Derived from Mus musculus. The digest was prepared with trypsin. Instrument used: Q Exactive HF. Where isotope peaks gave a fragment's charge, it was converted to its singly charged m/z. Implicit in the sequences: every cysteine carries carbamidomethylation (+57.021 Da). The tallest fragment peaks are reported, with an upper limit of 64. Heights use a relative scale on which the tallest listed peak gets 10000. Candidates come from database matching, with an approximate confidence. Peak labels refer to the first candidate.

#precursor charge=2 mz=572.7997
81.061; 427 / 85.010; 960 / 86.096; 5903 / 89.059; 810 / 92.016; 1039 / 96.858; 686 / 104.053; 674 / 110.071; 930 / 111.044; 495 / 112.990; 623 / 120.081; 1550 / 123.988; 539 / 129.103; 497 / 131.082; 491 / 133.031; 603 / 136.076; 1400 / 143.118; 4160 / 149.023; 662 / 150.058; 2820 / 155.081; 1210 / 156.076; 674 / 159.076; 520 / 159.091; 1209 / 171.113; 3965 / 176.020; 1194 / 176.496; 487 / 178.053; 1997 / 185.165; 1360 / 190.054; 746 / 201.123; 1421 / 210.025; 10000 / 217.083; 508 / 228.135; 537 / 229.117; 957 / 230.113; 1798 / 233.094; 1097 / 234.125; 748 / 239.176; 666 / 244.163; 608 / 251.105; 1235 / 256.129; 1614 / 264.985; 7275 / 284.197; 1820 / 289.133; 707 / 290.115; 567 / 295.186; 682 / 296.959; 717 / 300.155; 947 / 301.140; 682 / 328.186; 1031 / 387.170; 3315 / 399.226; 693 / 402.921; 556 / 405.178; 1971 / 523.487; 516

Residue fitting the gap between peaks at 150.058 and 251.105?
The distance between the peaks is 101.047, which fits the residue mass of threonine (T), 101.048.

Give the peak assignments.
150.058: y1 +M; 251.105: y2 +T; 405.178: y4 +PG; 171.113: b2 +AV; 284.197: b3 +L; 233.094: y2-18; 290.115: y3-18; 387.170: y4-18; 143.118: a2; 256.129: internal PGT; 328.186: internal LVD; 86.096: imm L/I; 104.053: imm M

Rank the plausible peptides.
AVLVDLEPGTM
Match probability: 99%